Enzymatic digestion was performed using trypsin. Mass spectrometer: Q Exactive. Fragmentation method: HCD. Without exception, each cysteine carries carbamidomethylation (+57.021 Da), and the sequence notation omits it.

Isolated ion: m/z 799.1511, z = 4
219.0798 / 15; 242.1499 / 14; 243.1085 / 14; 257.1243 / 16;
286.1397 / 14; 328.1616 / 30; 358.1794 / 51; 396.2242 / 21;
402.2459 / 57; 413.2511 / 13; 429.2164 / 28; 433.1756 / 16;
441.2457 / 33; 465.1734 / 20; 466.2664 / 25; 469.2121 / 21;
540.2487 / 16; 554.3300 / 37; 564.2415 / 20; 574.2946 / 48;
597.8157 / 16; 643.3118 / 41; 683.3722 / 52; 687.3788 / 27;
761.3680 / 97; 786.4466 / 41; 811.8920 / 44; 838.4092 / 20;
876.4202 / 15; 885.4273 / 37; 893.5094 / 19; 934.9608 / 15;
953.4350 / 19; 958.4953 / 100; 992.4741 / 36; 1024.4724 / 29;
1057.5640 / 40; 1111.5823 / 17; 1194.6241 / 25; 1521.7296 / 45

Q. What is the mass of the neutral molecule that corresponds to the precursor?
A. From (m/z − 1.00728) × 4 we get 3192.575 Da.

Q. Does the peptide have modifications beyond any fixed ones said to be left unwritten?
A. Yes, oxidation on M10.

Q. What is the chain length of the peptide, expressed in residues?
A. Peptide length = 30 residues.

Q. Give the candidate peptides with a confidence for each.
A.
  AGAQLLEPIM(ox)AVDVFTPDDHVGDVIGDLNR | confident, 99%

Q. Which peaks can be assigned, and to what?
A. 402.2459 y3; 574.2946 y5; 687.3788 y6; 786.4466 y7; 958.4953 y9; 1057.5640 y10; 1194.6241 y11; 597.8157 y11 2+; 1521.7296 y14; 761.3680 y14 2+; 811.8920 y15 2+; 885.4273 y16 2+; 934.9608 y17 2+; 992.4741 y18 2+; 328.1616 b4; 441.2457 b5; 554.3300 b6; 683.3722 b7; 893.5094 b9; 1111.5823 b11; 876.4202 y16-H2O 2+; 413.2511 a5; 219.0798 M(ox)A internal; 242.1499 QL internal; 257.1243 GAQ internal; 286.1397 AVD internal; 358.1794 PIM(ox) internal; 429.2164 PIM(ox)A internal; 433.1756 M(ox)AVD internal; 465.1734 PDDH internal; 564.2415 PDDHV internal; 643.3118 PIM(ox)AVD internal
Probably co-isolated: AGNVSAQQVIQSWADADWFTAK (3+), giving 243.1085 b3; 466.2664 y4; 838.4092 y7; 953.4350 y8; 1024.4724 y9